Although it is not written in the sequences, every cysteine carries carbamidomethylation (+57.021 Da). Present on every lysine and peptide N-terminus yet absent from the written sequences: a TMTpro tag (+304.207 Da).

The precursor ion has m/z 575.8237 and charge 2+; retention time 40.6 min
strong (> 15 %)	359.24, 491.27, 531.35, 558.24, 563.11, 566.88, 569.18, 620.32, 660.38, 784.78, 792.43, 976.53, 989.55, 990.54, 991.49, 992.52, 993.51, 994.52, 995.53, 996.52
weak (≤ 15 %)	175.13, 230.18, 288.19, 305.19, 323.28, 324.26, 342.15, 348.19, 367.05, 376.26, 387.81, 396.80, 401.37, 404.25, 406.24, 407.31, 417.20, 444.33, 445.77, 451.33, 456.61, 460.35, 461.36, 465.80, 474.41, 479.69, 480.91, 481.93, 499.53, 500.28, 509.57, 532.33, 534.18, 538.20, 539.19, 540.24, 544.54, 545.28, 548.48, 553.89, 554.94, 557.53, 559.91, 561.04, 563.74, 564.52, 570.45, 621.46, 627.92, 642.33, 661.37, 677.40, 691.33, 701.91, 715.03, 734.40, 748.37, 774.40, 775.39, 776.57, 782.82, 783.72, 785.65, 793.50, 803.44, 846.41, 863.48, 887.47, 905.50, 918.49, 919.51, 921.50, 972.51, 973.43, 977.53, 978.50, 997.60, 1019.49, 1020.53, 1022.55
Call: ADEATLAR [0.99]
Mods: only the fixed ones
Monoisotopic mass: 1149.6314 Da
Precursor mass error: +1.2 ppm
Explained intensity: 32%
Peptide ends: one end was not made by the enzyme
Order not shown by the fragments: none
Fragment matches: [(175.13, "y1+"), (348.19, "a1+"), (359.24, "y3+"), (376.26, "b1+"), (460.35, "y4+"), (491.27, "b2+"), (531.35, "y5+"), (532.33, "y5+ 13C"), (566.88, "p-H2O++"), (620.32, "b3+"), (621.46, "b3+ 13C"), (642.33, "y6-H2O+"), (660.38, "y6+"), (661.37, "y6+ 13C"), (691.33, "b4+"), (774.40, "b5-H2O+"), (775.39, "y7+"), (776.57, "y7+ 13C"), (792.43, "b5+"), (793.50, "b5+ 13C"), (887.47, "b6-H2O+"), (905.50, "b6+"), (976.53, "b7+"), (977.53, "b7+ 13C")]

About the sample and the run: Sampled organism(s): Rattus norvegicus. Conditions of this sample: strain: Sprague Dawley; material: supraoptic nucleus (neuronal cell bodies); group: treatments mixed within TMT plex: control and 48 h water deprivation; fraction: 13. Peptides were generated by digestion with trypsin. Spectra were acquired by CID fragmentation; the instrument was Orbitrap Fusion Lumos. Fragment tolerance: 0.5 m/z.